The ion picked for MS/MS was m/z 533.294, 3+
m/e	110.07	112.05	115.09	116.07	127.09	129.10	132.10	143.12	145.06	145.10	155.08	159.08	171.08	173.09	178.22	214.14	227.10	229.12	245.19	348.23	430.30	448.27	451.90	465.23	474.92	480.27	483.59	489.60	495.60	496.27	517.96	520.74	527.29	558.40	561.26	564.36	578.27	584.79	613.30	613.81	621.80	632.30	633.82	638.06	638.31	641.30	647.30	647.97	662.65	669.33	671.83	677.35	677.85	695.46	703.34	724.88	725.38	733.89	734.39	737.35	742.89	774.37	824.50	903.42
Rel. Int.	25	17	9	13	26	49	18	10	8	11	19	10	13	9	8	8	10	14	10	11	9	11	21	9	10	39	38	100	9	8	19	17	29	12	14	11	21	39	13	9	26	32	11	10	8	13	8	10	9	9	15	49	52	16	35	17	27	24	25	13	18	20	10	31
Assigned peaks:
132.10	y_1
245.19	y_2
430.30	y_4
558.40	y_5
695.46	y_6
348.23	y_6^2
824.50	y_7
448.27	y_8^2
561.26	b_5
632.30	b_6
703.34	b_7
774.37	b_8
903.42	b_9
520.74	b_10^2
584.79	b_11^2
613.30	b_12^2
677.35	b_13^2
733.89	b_14^2
724.88	b_14-H2O^2
725.38	b_14-NH3^2
527.29	precursor-H2O^3
110.07	immonium H
677.85	b_13^2 isotope
734.39	b_14^2 isotope
Putative IDs:
- RSESTAAAEHKGKII, probability 99%
Modifications: none
Explained intensity: 45%
Bond coverage: 10 of 14
From protein: Phosphoenolpyruvate carboxykinase [GTP], mitochondrial (PCK2, Q16822)
Species: Homo sapiens
Neutral mass: 1596.860 Da
Residues the ladder does not order: R1-T5

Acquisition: Organism of origin: Homo sapiens. Experimental condition: extract: HLA-I bound peptides (immunoprecipitation). The peptides were not produced by a protease digestion step. For these measurements the instrument was Orbitrap Fusion Lumos and fragmentation was done by HCD.